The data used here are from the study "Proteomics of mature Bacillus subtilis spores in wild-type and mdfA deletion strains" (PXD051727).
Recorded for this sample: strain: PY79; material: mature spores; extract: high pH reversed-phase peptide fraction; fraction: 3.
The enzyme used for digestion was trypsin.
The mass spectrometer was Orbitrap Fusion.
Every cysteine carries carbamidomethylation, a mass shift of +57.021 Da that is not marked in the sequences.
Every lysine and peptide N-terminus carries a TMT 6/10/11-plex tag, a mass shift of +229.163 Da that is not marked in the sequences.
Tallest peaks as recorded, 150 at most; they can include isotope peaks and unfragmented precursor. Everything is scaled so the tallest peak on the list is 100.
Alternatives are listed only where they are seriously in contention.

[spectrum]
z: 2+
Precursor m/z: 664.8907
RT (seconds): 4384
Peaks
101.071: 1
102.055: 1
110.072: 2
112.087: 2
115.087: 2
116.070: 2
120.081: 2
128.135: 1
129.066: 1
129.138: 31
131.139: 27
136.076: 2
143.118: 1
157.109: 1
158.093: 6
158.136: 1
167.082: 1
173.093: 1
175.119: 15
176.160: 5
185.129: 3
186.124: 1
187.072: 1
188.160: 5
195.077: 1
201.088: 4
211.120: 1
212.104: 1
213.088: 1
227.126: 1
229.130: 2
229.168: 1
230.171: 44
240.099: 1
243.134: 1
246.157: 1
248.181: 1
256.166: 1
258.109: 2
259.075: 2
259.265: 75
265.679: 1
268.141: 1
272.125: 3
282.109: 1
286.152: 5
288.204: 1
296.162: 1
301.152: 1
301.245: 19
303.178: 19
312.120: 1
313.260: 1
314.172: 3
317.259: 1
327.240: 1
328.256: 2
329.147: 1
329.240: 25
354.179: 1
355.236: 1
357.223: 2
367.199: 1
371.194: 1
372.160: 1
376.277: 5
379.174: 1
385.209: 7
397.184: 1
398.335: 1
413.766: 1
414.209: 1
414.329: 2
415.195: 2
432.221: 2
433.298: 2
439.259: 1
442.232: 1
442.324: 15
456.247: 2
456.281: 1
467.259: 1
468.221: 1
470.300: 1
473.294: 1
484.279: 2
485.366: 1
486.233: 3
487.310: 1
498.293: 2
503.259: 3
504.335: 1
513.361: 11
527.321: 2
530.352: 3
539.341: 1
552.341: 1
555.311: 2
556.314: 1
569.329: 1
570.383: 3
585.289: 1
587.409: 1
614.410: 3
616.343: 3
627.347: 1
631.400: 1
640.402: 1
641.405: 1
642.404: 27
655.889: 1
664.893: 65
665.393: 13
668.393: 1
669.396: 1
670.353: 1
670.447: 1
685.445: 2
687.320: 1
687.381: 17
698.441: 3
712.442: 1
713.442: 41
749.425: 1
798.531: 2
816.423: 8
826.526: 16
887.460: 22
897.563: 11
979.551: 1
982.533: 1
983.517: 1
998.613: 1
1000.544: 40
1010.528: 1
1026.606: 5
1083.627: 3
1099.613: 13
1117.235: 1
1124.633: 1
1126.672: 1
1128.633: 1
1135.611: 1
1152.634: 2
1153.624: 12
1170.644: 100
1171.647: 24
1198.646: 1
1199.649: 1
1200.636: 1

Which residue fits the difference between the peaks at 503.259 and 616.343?
The distance between the peaks is 113.084, which fits the residue mass of leucine or isoleucine (L/I), 113.084.

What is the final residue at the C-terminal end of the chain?
Residue: arginine (R).

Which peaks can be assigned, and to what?
101.071 [internal-GA-CO], 102.055 [imm. E], 112.087 [imm. R-NH3], 128.135 [reporter], 129.066 [internal-GA], 129.138 [reporter], 131.139 [reporter], 157.109 [y1-H2O], 158.093 [y1-NH3], 173.093 [internal-AE-CO], 175.119 [y1], 185.129 [internal-LA], 187.072 [internal-EG], 201.088 [internal-AE], 229.130 [y2-NH3], 230.171 [tag ion], 240.099 [internal-AEG-H2O], 246.157 [y2], 256.166 [internal-AIA], 258.109 [internal-AEG], 272.125 [internal-AEA], 286.152 [y3-NH3], 296.162 [internal-LAE-H2O], 301.245 [a1], 303.178 [y3], 314.172 [internal-LAE], 329.147 [internal-AEGA], 329.240 [b1], 371.194 [internal-IAEG], 385.209 [internal-LAEA], 414.209 [y4-H2O], 414.329 [a2], 415.195 [y4-NH3], 432.221 [y4], 442.324 [b2], 485.366 [a3], 486.233 [y5-NH3], 503.259 [y5], 513.361 [b3], 614.410 [a4], 616.343 [y6], 642.404 [b4], 655.889 [parent-H2O²⁺], 664.893 [parent²⁺], 665.393 [parent²⁺ iso1], 670.353 [y7-NH3], 685.445 [a5], 687.381 [y7], 713.442 [b5], 798.531 [a6], 816.423 [y8], 826.526 [b6], 887.460 [y9], 897.563 [b7], 982.533 [y10-H2O], 983.517 [y10-NH3], 998.613 [a8], 1000.544 [y10], 1026.606 [b8], 1083.627 [b9]

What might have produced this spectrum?
VLAEAIAEGAR [99%]

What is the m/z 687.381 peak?
m/z 687.381 is assigned as y7, that is, the last 7 residues (AIAEGAR), charge 1+.

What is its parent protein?
Uncharacterized protein YhcB (yhcB, P54586), residues 16 to 26.

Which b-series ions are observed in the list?
b1, b2, b3, b4, b5, b6, b7, b8 and b9.